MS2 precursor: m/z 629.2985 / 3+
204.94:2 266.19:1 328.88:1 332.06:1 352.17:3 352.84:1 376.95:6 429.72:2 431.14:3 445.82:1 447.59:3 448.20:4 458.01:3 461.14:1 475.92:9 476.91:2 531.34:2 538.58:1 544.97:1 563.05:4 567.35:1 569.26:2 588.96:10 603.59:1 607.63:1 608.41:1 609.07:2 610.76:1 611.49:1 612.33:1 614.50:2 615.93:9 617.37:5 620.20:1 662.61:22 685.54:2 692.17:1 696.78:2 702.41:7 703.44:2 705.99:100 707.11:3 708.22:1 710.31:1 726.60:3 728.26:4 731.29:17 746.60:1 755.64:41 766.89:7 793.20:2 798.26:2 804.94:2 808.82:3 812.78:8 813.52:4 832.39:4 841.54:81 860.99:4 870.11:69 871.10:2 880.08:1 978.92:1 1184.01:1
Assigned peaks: 204.94 (b2), 352.17 (y6^2), 376.95 (b4), 458.01 (b5-H2O), 475.92 (b5), 476.91 (b5 M+1), 563.05 (b6), 588.96 (y10^2), 662.61 (y11^2), 696.78 (y12-H2O^2), 705.99 (y12^2), 755.64 (y13^2), 793.20 (b8-H2O), 812.78 (y14^2), 832.39 (y15-H2O^2), 841.54 (y15^2), 870.11 (y16^2)
ID: FGGDVSFTQEDGDSRLR (99%)
Molecular formula: C79H120N24O30; Theoretical neutral mass: 1884.8602 Da; Share of listed intensity explained: 75%; Bonds covered: 8 of 16; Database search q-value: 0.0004; Taxon: Trichococcus patagoniensis; Order not fixed by the main ion series: T8-D11, G12-R17

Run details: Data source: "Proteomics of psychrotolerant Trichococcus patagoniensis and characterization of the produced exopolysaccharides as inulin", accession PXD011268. The sample was prepared from Trichococcus patagoniensis. Sample details: strain: DSM 18806T; material: cells; treatment: growth at 0 °C; extract: French press lysate, in-gel tryptic digest; fraction: gel slice b. enzyme=trypsin. Precursors were fragmented using CID; instrument: LTQ Orbitrap. Fragment masses are of low resolution, good to about 0.5 m/z.